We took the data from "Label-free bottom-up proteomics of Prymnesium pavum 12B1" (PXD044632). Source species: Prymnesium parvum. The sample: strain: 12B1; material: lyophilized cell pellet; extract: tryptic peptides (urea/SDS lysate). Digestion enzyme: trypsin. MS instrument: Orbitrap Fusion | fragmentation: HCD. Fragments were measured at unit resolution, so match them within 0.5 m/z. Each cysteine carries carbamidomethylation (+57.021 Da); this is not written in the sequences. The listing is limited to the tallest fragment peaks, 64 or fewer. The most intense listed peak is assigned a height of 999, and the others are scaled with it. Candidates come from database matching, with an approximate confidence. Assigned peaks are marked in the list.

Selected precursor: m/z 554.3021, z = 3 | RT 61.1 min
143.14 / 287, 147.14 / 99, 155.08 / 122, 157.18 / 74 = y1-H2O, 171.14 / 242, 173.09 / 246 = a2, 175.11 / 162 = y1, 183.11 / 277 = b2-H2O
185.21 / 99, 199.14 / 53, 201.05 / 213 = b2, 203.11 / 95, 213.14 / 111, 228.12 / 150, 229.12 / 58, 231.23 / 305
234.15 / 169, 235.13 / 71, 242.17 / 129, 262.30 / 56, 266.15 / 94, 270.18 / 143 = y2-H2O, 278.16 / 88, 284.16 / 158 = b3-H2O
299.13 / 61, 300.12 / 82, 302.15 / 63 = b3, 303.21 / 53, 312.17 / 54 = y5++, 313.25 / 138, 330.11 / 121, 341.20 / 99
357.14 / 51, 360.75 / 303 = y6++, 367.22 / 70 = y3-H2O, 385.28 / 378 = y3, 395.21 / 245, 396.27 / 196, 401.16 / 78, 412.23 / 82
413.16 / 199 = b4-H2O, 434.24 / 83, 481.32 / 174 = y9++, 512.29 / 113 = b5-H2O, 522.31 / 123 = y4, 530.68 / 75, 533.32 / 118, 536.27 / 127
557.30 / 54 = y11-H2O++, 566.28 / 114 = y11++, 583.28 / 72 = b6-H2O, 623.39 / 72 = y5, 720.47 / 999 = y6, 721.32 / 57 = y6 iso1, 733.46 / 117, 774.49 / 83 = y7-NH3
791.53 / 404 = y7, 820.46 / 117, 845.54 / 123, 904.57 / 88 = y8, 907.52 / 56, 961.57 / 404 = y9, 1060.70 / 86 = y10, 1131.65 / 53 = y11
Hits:
* EATEVAVGLAPTHPIR - firm
Molecular formula: C73H121N21O23
Calculated mass: 1659.8944 Da
Precursor mass error: -6.0 ppm
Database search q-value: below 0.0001
Taxon: Prymnesium parvum
Observed mass: 1659.884 Da
Residues the ladder does not order: E1-A2, E4-V5, P14-I15